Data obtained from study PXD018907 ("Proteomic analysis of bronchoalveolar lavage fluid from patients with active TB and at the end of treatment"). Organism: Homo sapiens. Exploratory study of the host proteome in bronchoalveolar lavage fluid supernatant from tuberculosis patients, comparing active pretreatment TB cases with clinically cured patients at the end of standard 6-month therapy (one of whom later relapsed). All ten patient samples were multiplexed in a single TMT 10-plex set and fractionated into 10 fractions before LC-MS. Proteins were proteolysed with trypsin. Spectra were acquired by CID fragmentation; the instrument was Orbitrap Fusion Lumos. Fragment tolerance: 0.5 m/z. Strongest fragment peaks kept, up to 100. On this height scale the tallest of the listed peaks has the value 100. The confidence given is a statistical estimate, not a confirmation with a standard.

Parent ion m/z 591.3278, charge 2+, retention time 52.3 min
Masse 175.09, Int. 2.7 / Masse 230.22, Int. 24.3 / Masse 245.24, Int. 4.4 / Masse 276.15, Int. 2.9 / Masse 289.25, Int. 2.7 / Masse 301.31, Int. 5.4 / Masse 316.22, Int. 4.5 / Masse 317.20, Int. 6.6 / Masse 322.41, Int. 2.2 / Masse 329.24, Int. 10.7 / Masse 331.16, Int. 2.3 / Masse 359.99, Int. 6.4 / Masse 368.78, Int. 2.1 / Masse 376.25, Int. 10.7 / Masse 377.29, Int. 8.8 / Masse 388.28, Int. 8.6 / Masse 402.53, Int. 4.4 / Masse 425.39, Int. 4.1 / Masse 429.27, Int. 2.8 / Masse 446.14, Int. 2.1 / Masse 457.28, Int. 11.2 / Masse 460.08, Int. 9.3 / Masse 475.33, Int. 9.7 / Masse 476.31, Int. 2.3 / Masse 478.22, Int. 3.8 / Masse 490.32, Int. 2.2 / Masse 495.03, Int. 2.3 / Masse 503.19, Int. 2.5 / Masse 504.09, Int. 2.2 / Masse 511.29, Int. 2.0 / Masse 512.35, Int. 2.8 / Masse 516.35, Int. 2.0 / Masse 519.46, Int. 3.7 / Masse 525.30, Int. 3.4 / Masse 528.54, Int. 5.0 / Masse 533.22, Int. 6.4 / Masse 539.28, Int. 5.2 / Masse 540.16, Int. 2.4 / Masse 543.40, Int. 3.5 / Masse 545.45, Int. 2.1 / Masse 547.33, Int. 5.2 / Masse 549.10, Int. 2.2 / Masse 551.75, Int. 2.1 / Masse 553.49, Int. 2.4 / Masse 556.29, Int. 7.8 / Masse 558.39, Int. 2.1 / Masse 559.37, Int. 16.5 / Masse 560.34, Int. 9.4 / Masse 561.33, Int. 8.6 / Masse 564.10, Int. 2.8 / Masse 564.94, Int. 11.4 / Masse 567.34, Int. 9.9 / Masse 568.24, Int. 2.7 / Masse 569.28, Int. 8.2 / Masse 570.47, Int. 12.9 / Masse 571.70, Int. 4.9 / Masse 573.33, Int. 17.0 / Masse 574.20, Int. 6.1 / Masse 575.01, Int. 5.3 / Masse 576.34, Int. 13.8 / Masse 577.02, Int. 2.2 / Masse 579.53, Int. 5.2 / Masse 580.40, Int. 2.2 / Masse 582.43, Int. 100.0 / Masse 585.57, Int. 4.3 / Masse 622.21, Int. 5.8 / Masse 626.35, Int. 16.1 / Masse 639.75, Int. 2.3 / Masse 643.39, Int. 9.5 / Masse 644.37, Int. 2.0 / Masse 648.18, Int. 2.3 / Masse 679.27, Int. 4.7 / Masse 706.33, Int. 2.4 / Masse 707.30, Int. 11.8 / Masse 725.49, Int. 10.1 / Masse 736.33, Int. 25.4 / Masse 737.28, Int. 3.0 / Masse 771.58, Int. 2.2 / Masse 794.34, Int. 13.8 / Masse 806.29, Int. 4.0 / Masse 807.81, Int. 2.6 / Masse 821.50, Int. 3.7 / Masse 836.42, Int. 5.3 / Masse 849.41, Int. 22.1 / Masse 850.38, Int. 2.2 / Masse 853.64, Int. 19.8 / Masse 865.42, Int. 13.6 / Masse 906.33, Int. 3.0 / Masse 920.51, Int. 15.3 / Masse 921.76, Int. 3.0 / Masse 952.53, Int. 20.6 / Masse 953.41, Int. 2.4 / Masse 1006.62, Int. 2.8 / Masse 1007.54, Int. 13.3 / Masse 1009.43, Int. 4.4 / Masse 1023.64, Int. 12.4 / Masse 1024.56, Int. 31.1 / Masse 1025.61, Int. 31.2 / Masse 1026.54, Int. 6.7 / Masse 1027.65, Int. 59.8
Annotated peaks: 175.09 y1, 446.14 y4, 503.19 y5, 707.30 y7, 794.34 y8, 865.42 y9, 317.20 b1, 388.28 b2, 475.33 b3, 622.21 b4, 679.27 b5, 736.33 b6, 849.41 b7, 920.51 b8, 1007.54 b9, 457.28 b3-H2O, 289.25 a1, 582.43 precursor-H2O²⁺, 476.31 b3 iso1, 737.28 b6 iso1, 850.38 b7 iso1
Best match: (tmt)-SASFGGLASR
Conf.: 99%
Modified residues: a TMT 6/10/11-plex tag on the N-terminus
Monoisotopic mass: 1180.6403 Da
Cleavages seen: 9 of 9
Taxon: Homo sapiens
Cleavage: one end was not made by the enzyme
Order taken from the database: none